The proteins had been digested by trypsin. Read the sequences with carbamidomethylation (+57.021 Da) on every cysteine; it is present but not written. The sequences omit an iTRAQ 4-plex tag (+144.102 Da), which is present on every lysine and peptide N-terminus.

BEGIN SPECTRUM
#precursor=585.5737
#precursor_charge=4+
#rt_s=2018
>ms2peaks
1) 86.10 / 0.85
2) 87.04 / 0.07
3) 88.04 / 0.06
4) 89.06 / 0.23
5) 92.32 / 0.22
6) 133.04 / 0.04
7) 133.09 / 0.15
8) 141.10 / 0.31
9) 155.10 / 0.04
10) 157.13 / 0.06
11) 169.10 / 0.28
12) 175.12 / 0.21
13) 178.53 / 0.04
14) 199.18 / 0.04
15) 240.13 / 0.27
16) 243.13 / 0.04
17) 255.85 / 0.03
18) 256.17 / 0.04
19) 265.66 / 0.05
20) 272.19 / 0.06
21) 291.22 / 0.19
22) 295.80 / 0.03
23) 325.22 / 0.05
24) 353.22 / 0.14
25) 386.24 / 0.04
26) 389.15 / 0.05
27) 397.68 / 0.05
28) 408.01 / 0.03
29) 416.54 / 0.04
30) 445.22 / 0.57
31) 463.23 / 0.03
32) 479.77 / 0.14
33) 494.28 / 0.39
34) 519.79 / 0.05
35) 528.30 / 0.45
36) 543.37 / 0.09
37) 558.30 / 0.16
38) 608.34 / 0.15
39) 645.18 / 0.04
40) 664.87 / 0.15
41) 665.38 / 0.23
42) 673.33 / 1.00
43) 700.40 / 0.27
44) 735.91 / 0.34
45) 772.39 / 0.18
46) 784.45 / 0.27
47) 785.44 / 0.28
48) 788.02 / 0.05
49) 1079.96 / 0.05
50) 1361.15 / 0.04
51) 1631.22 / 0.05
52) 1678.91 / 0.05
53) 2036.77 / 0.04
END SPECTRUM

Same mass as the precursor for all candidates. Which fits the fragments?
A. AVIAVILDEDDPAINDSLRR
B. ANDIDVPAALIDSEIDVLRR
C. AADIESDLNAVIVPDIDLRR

Answer: B, ANDIDVPAALIDSEIDVLRR.

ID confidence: near certain
Peak labels:
175.12	y1
543.37	y4
272.19	y4 2+
386.24	y6 2+
494.28	y8 2+
608.34	y10 2+
664.87	y11 2+
700.40	y12 2+
735.91	y13 2+
784.45	y14 2+
445.22	b3
558.30	b4
673.33	b5
772.39	b6
141.10	internal PA-CO
169.10	internal PA
240.13	internal PAA
243.13	internal EI
256.17	internal AAL
353.22	internal PAAL
86.10	imm(L/I)
88.04	imm(D)
665.38	y11 2+ M+1